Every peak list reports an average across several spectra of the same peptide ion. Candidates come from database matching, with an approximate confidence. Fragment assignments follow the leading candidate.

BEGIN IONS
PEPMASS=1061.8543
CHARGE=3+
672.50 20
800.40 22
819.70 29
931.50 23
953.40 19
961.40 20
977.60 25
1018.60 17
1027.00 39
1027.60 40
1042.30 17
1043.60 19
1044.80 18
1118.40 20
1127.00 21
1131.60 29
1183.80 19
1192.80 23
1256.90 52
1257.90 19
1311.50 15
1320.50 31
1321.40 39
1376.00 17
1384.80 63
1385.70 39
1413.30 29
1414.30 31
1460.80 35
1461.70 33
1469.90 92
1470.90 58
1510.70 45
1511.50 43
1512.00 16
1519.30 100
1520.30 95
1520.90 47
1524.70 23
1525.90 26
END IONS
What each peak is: y6 at 672.50 | y7 at 800.40 | y8 at 931.50 | b10 at 953.40 | b20-18(2+) at 961.40 | b21(2+) at 1027.00 | y9-17 at 1043.60 | b23(2+) at 1127.00 | y10 at 1131.60 | b24-18(2+) at 1183.80 | b24(2+) at 1192.80 | b25(2+) at 1256.90 | a14 or b26-18(2+) at 1311.50 | b26(2+) at 1320.50 | b27(2+) at 1384.80 | b28(2+) at 1413.30 | b29-18(2+) at 1460.80 | b29(2+) at 1469.90 | b30(2+) at 1519.30
Assignment: VMMGDGHGPAEGSIEASLTVLAEMQQQGLVK
Confidence in the match: fairly confident
Alternatives: none
PTMs: none
Elemental formula: C134H223N37O46S3
Calculated mass: 3182.5410 Da
Bond coverage: 10 of 30

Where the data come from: The sample analysed here came from Escherichia coli. Note that fragmentation was by CID. The fragment scans are low resolution (about ±0.5 m/z).